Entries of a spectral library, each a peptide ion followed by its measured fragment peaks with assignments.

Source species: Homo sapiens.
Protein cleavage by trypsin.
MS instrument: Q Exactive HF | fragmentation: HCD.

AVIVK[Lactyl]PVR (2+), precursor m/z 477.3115
(256.644, 25);(272.405, 20);(284.198, 38) [b3];(371.238, 60) [y3];(428.413, 31);
(495.835, 46);(571.354, 86) [y4];(581.375, 24);(670.428, 100) [y5];(783.507, 90) [y6]
Estimated confidence: high